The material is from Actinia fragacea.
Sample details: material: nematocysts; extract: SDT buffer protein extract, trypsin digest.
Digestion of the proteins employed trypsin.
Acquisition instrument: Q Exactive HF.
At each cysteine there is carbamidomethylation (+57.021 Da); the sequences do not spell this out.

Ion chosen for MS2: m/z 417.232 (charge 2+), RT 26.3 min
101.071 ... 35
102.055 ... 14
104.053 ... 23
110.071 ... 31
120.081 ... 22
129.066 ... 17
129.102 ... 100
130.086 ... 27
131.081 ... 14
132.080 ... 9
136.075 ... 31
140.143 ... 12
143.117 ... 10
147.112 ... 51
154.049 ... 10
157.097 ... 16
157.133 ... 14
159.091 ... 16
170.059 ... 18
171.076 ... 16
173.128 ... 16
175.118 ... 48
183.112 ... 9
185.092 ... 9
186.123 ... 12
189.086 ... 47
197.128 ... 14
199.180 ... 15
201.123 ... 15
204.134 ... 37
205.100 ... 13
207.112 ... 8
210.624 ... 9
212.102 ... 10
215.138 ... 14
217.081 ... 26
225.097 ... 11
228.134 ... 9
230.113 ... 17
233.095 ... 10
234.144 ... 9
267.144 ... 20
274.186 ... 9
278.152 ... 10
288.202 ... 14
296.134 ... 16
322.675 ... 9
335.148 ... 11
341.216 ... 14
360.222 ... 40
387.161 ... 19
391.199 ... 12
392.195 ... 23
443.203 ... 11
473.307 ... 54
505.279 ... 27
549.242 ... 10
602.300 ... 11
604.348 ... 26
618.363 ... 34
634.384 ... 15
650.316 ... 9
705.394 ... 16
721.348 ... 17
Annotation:
- y1, 147.112
- y2, 204.134
- y4, 360.222
- y5, 473.307
- y6, 604.348
- y7, 705.394
- b2, 129.066
- b3, 230.113
- y1-H2O, 129.102
- y1-NH3, 130.086
- y2-H2O, 186.123
- b3-H2O, 212.102
- a2, 101.071
- immonium M, 104.053
Candidate peptides:
* GATMLGVGK 99%
Modifications: none; Calculated monoisotopic mass: 832.4477 Da; Backbone bonds with an ion: 6 of 8; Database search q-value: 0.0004; Protein match: Uncharacterized protein LOC116287325 (LOC116287325, A0A6P8H330); Protein positions: 307-315; Precursor neutral mass: 832.449 Da; Residues the ladder does not order: G1-A2, G6-V7